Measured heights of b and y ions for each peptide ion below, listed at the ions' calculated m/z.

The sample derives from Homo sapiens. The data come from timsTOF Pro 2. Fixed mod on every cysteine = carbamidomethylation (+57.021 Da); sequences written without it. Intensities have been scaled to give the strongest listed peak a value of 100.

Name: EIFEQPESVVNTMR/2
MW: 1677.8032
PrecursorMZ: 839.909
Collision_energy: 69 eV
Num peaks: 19
243.1339 40 b2
306.1594 15 y2
390.2024 15 b3
407.2071 19 y3
519.2449 17 b4
521.2501 29 y4
620.3185 41 y5
647.3035 22 b5
719.3868 33 y6
806.4189 40 y7
873.3989 11 b7
935.4615 22 y8
1032.5143 100 y9
1158.5677 11 b10
1160.5729 42 y10
1272.6107 8 b11
1289.6155 3 y11
1436.6838 9 y12
1549.7679 16 y13

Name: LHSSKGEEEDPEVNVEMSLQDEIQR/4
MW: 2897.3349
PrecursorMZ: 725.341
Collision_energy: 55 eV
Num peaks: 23
251.1503 62 b2
303.1775 75 y2
434.7116 93 b8 2+
499.2329 73 b9 2+
545.3042 71 y4
553.3093 79 b5
556.7463 90 b10 2+
660.3311 49 y5
669.7941 81 b12 2+
719.3282 63 b13 2+
739.3734 12 b7
776.3497 100 b14 2+
788.3897 63 y6
825.8839 81 b15 2+
868.4159 14 b8
901.4738 53 y7
988.5058 69 y8
997.4585 26 b9
1112.4855 47 b10
1119.5463 33 y9
1248.5889 51 y10
1338.5808 69 b12
1347.6573 12 y11

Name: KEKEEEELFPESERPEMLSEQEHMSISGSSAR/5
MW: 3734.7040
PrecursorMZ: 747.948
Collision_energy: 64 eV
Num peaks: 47
175.1190 14 y1
246.1561 11 y2
258.1448 16 b2
333.1881 23 y3
339.1825 20 y7 2+
386.2398 7 b3
387.1874 25 b6 2+
420.2201 14 y4
451.7087 21 b7 2+
477.2416 32 y5
508.2508 22 b8 2+
515.2824 24 b4
516.7482 22 y10 2+
564.2736 29 y6
581.2695 16 y11 2+
581.7850 15 b9 2+
630.3113 13 b10 2+
644.3250 23 b5
645.2988 25 y12 2+
677.3577 35 y7
709.8201 16 y13 2+
738.3486 9 b12 2+
753.3361 15 y14 2+
764.3897 100 y8
773.3676 23 b6
809.8781 21 y15 2+
875.3984 14 y16 2+
880.9205 18 b14 2+
895.4302 50 y9
902.4102 29 b7
929.4469 11 b15 2+
939.9197 18 y17 2+
988.4460 11 y18 2+
1015.4942 23 b8
1032.4891 20 y10
1059.4884 18 b17 2+
1159.5465 2 b19 2+
1161.5317 19 y11
1162.5626 10 b9
1287.5815 27 y23 2+
1288.0970 13 b21 2+
1289.5903 5 y12
1388.6580 2 b11
1417.6578 7 y25 2+
1418.6328 6 y13
1486.6681 16 b24 2+
1505.6649 5 y14

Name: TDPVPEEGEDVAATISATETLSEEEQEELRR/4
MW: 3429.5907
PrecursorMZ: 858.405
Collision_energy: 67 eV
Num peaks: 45
175.1190 25 y1
217.0819 25 b2
222.6557 33 y3 2+
314.1347 71 b3
331.2201 26 y2
413.2031 99 b4
415.7276 25 y6 2+
444.3041 23 y3
480.2489 25 y7 2+
510.2558 23 b5
544.7702 34 y8 2+
573.3467 55 y4
609.2914 8 y9 2+
639.2985 18 b6
652.8075 23 y10 2+
702.3893 30 y5
709.3495 38 y11 2+
759.8734 100 y12 2+
768.3410 38 b7
824.3947 40 y13 2+
825.3625 17 b8
830.4479 28 y6
874.9185 27 y14 2+
910.4371 57 y15 2+
953.9531 79 y16 2+
954.4051 16 b9
959.4905 14 y7
1010.4951 27 y17 2+
1061.0189 27 y18 2+
1069.4320 32 b10
1088.5331 21 y8
1096.5375 71 y19 2+
1132.0560 65 y20 2+
1168.5005 7 b11
1181.5902 34 y21 2+
1239.1038 28 y22 2+
1239.5376 19 b12
1304.6077 16 y10
1310.5747 21 b13
1332.1357 31 y24 2+
1396.6571 33 y25 2+
1411.6223 9 b14
1417.6918 9 y11
1461.1783 23 y26 2+
1518.7395 21 y12

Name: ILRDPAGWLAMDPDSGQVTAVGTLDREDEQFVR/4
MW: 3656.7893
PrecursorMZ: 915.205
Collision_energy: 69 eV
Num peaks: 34
383.2765 11 b3
421.2558 63 y3
455.2507 86 b8 2+
498.3035 71 b4
511.7927 100 b9 2+
539.7675 41 y8 2+
549.3143 69 y4
595.3562 33 b5
666.3933 54 b6
678.3569 91 y5
723.4148 93 b7
732.8575 99 y12 2+
782.3917 53 y13 2+
793.3839 37 y6
817.9103 92 y14 2+
868.4341 41 y15 2+
909.4941 40 b8
917.9683 67 y16 2+
922.4265 46 y7
1010.5084 59 y18 2+
1022.5782 69 b9
1054.0244 67 y19 2+
1078.5276 58 y8
1093.6152 14 b10
1097.5518 14 b21 2+
1160.0642 53 y21 2+
1217.5776 52 y22 2+
1224.6558 79 b11
1290.6417 27 b25 2+
1306.6385 32 y10
1318.6165 43 y24 2+
1339.6827 57 b12
1433.2136 10 b27 2+
1695.8159 26 b16

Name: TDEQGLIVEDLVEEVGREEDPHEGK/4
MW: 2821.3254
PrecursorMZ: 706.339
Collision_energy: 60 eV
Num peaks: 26
204.1343 37 y2
217.0819 44 b2
333.1768 14 y3
346.1245 25 b3
470.2358 33 y4
474.1831 17 b4
531.2045 19 b5
567.2885 100 y5
577.2653 56 y10 2+
626.7994 39 y11 2+
644.2886 35 b6
691.3207 39 y12 2+
755.8420 38 y13 2+
757.3727 19 b7
856.4411 29 b8
861.9183 32 y15 2+
919.4318 25 y16 2+
940.4007 36 y8
983.9531 32 y17 2+
1100.5106 26 b10
1128.5293 5 b20 2+
1153.5232 5 y10
1252.5917 12 y11
1312.6631 24 b12
1381.6343 28 y12
1722.8293 12 y15

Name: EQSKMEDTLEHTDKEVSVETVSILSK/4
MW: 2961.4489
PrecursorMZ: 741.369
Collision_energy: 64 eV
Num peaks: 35
234.1448 76 y2
237.1214 33 b4 2+
258.1085 81 b2
345.1405 35 b3
347.2289 100 y3
460.3130 43 y4
473.2354 30 b4
547.3450 67 y5
596.2635 45 b10 2+
604.2759 42 b5
646.4134 42 y6
715.3168 15 b12 2+
733.3185 41 b6
747.4611 86 y7
772.8303 28 b13 2+
836.8778 28 b14 2+
848.3455 34 b7
876.5037 30 y8
886.4755 28 y16 2+
949.3931 28 b8
950.9333 14 b16 2+
950.9968 13 y17 2+
975.5721 26 y9
994.4493 49 b17 2+
1062.4772 11 b9
1062.6041 34 y10
1108.5048 30 b19 2+
1161.6725 22 y11
1191.5198 28 b10
1245.6177 6 y22 2+
1290.7151 5 y12
1328.5787 11 b11
1429.6263 12 b12
1533.8370 17 y14
1544.6533 21 b13

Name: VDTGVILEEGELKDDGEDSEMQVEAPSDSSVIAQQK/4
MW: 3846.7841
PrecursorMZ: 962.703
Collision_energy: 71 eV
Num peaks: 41
215.1026 22 b2
275.1714 27 y2
316.1503 30 b3
373.1718 33 b4
387.2294 9 y7 2+
403.2299 21 y3
472.2402 37 b5
474.2671 32 y4
580.3013 100 y11 2+
585.3243 22 b6
587.3511 27 y5
615.8199 26 y12 2+
680.3412 10 y13 2+
686.4196 17 y6
698.4083 21 b7
773.4516 24 y7
807.3989 18 b15 2+
827.4509 12 b8
860.4836 53 y8
900.4309 20 b17 2+
956.4935 9 b9
957.9444 27 b18 2+
975.5106 9 y9
1001.4604 30 b19 2+
1013.5150 28 b10
1062.5426 27 y10
1065.9817 25 b20 2+
1131.5020 23 b21 2+
1142.5576 10 b11
1159.5953 60 y11
1175.5212 10 y22 2+
1195.5312 5 b22 2+
1230.6324 26 y12
1245.0654 10 b23 2+
1309.5867 4 b24 2+
1359.6750 24 y13
1458.7434 11 y14
1498.7635 13 b14
1586.8020 9 y15
1799.8545 4 b17
1846.8851 4 y17

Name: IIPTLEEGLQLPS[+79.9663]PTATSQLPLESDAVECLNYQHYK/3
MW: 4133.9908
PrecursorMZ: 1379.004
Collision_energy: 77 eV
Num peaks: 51
227.1754 58 b2
310.1761 43 y2
324.2282 43 b3
425.2758 13 b4
447.2350 100 y3
538.3599 48 b5
575.2936 96 y4
627.7822 42 y9 2+
667.4025 44 b6
712.8350 62 y11 2+
738.3569 74 y5
770.3484 37 y12 2+
796.4451 31 b7
813.8645 58 y13 2+
852.3999 33 y6
853.4666 38 b8
878.3858 39 y14 2+
934.9278 52 y15 2+
965.4839 59 y7
966.5506 62 b9
983.4542 87 y16 2+
1039.9962 28 y17 2+
1094.6093 70 b10
1125.5146 23 y8
1147.5415 51 y19 2+
1198.0653 51 y20 2+
1207.6932 38 b11
1233.5839 33 y21 2+
1254.5571 55 y9
1304.7460 28 b12
1332.6342 50 y23 2+
1353.6256 40 y10
1416.1333 40 y24 2+
1424.6627 45 y11
1464.6597 94 y25 2+
1471.7444 13 b13
1521.2018 58 y26 2+
1539.6897 26 y12
1585.2311 30 y27 2+
1626.7217 19 y13
1641.7731 18 y28 2+
1670.2838 35 y29 2+
1734.8051 28 y30 2+
1740.8820 28 b16
1755.7643 30 y14
1799.3264 21 y31 2+
1841.9297 32 b17
1868.8484 28 y15
1906.3922 48 y33 2+
1954.9186 13 y34 2+
1965.9011 16 y16

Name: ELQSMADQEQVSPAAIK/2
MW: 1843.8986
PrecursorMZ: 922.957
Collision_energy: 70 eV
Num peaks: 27
243.1339 15 b2
260.1969 14 y2
331.2340 20 y3
371.1925 26 b3
402.2711 5 y4
458.2245 21 b4
499.3239 100 y5
586.3559 72 y6
589.2650 12 b5
660.3021 13 b6
685.4243 34 y7
775.3291 14 b7
813.4829 26 y8
903.3876 11 b8
942.5255 17 y9
1032.4303 24 b9
1070.5841 6 y10
1160.4888 10 b10
1185.6110 15 y11
1256.6481 28 y12
1259.5573 8 b11
1346.5892 2 b12
1387.6886 10 y13
1474.7206 15 y14
1514.6792 4 b14
1585.7163 4 b15
1602.7792 9 y15